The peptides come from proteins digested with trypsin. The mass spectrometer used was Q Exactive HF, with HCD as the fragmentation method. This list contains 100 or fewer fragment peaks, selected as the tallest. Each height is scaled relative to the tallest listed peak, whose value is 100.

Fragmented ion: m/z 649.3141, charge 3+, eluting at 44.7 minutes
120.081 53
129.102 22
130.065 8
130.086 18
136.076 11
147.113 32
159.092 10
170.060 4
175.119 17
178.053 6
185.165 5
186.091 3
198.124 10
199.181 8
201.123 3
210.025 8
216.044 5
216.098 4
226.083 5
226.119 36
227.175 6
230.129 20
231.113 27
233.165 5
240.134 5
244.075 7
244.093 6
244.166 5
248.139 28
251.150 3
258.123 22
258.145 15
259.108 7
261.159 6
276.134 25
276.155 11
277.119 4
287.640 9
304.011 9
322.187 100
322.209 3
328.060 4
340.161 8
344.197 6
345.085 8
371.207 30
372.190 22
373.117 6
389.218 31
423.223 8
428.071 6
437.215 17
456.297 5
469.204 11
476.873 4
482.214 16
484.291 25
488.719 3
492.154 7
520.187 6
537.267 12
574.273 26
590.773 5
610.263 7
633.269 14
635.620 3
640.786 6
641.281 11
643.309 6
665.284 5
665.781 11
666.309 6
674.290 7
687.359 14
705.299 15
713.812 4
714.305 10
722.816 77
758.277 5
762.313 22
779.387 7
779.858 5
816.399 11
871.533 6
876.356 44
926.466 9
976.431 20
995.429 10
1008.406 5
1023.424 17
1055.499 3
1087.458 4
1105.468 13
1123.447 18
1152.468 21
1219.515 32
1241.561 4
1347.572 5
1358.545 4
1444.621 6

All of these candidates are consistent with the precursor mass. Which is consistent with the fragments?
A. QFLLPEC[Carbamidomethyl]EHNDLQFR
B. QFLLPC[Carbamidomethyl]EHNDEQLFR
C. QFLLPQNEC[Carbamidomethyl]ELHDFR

C. b and y ions matched to peaks: 8 for A, 8 for B and 18 for C.

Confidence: very strong, 99%
Peaks accounted for:
120.081 F immonium
175.119 y1
198.124 int PQ-CO
199.181 int LL-CO
216.098 int NE-CO
226.083 int NE-H2O
226.119 int PQ
227.175 int LL
233.165 int FL-CO
244.093 int NE
248.139 a2
251.150 int LH
258.123 b2-H2O
259.108 b2-NH3
261.159 int FL
276.134 b2
287.640 y4++
322.187 y2
340.161 int PQN
371.207 b3-H2O
372.190 b3-NH3
389.218 b3
437.215 y3
469.204 int PQNE
484.291 b4-H2O
488.719 y7++
574.273 y4
610.263 y9++
643.309 p-H2O+++
665.284 y10-H2O++
665.781 y10-NH3++
674.290 y10++
687.359 y5
713.812 y11-H2O++
714.305 y11-NH3++
722.816 y11++
758.277 int PQNEC[Carbamidomethyl]E
816.399 y6
976.431 y7
1087.458 y8-H2O
1105.468 y8
1219.515 y9
1241.561 b10-H2O
1347.572 y10
1444.621 y11